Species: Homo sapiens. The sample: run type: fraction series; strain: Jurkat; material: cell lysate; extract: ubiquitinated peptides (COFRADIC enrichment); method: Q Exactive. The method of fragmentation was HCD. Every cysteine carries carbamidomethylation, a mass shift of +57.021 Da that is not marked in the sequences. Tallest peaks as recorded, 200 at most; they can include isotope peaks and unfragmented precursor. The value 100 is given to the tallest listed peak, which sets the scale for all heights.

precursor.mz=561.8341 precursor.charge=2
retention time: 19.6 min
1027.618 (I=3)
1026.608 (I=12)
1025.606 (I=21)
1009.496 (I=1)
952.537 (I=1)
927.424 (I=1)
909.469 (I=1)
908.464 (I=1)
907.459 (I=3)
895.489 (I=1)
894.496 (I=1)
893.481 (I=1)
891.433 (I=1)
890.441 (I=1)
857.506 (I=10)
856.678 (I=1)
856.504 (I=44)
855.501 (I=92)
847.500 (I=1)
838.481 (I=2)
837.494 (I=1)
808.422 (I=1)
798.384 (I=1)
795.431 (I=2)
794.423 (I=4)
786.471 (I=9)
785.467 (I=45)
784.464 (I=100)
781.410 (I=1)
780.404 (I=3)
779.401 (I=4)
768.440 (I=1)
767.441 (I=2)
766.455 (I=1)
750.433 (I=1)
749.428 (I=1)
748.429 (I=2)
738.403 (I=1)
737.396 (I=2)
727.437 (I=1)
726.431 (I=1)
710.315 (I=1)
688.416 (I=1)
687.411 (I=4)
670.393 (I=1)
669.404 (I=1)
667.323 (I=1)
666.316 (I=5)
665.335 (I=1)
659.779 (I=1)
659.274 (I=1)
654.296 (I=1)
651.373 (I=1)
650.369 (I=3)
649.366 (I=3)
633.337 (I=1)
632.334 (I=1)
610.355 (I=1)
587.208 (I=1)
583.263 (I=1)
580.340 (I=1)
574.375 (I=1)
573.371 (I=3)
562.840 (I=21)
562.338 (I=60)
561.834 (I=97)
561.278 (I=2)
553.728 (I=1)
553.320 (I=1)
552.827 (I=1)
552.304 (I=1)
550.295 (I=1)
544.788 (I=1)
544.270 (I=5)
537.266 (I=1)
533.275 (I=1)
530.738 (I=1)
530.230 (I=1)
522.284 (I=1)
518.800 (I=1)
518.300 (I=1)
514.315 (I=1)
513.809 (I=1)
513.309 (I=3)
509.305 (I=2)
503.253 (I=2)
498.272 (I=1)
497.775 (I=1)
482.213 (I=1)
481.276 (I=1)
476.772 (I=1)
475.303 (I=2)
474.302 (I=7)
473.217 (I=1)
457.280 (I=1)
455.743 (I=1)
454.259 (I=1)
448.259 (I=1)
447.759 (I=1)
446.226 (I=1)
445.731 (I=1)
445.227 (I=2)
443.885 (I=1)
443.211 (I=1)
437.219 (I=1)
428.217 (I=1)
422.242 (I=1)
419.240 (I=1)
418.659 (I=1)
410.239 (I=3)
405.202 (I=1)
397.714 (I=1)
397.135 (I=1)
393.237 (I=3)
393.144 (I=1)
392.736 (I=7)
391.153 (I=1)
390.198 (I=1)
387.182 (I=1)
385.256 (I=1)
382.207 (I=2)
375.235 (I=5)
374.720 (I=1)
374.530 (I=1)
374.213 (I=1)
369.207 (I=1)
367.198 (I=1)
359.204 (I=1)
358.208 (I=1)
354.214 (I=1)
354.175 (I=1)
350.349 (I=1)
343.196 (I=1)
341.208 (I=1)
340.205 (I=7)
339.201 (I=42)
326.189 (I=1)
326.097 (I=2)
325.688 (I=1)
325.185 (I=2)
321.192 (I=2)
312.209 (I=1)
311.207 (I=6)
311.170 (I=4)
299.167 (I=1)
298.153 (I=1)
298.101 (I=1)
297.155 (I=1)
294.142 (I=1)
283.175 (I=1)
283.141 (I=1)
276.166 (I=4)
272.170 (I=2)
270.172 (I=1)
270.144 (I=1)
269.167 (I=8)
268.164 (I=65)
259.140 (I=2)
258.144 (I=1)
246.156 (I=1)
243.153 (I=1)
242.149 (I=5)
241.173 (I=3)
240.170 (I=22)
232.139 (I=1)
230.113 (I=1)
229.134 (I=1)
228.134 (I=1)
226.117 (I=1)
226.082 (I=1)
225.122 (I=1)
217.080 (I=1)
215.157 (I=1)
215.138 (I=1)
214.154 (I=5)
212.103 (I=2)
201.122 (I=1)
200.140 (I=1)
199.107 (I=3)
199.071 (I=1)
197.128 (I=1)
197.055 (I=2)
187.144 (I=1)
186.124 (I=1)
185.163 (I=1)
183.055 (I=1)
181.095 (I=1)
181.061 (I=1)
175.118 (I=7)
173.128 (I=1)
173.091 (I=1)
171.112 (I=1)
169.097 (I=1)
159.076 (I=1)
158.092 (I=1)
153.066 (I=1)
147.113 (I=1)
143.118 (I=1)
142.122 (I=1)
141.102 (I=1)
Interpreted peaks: internal AP-CO = 141.10, y1-NH3+ = 158.09, internal AP = 169.10, internal VT-CO = 173.13, y1+ = 175.12, internal KA = 200.14, internal VT = 201.12, internal PN = 212.10, a2+ = 240.17, a2+ M+1 = 241.17, y2-NH3+ = 259.14, b2+ = 268.16, b2+ M+1 = 269.17, b2+ M+2 = 270.17, y2+ = 276.17, internal APN = 283.14, internal PNV = 311.17, a3+ = 311.21, a3+ M+1 = 312.21, b3-H2O+ = 321.19, b6++ = 325.19, b6++ M+1 = 325.69, b3+ = 339.20, b3+ M+1 = 340.21, b3+ M+2 = 341.21, y3-NH3+ = 358.21, b7++ = 374.72, y3+ = 375.24, internal APNV = 382.21, y7++ = 392.74, y7++ M+1 = 393.24, internal PNVV = 410.24, y4-NH3+ = 457.28, y4+ = 474.30, y4+ M+1 = 475.30, internal PNVVV = 509.31, b5-NH3+ = 533.28, b5+ = 550.30, parent-H2O++ = 552.83, parent-NH3++ = 553.32, parent++ = 561.83, parent++ M+1 = 562.34, parent++ M+2 = 562.84, y5+ = 573.37, y5+ M+1 = 574.38, internal PNVVVT = 610.36, b6-NH3+ = 632.33, b6+ = 649.37, b6+ M+1 = 650.37, b6+ M+2 = 651.37, y6-H2O+ = 669.40, y6+ = 687.41, y6+ M+1 = 688.42, b7+ = 748.43, b7+ M+1 = 749.43, b7+ M+2 = 750.43, y7-H2O+ = 766.46, y7-NH3+ = 767.44, y7-NH3+ M+1 = 768.44, y7+ = 784.46, y7+ M+1 = 785.47, y7+ M+2 = 786.47, y8-H2O+ = 837.49, y8-NH3+ = 838.48, b8+ = 847.50, y8+ = 855.50, y8+ M+1 = 856.50, y8+ M+2 = 857.51
Candidates:
1. (ac)-PKAPNVVVTR (85%)
2. PK(ac)APNVVVTR (15%)
The peaks do not settle the modification site.
Modified residues: acetylation on the N-terminus | Chemical formula: C50H87N15O14 | Theoretical neutral mass: 1121.6557 Da | Error: -1.8 ppm | Share of listed intensity explained: 83% | Bonds covered: 8 of 9 | Taxon: Homo sapiens | Precursor neutral mass: 1121.654 Da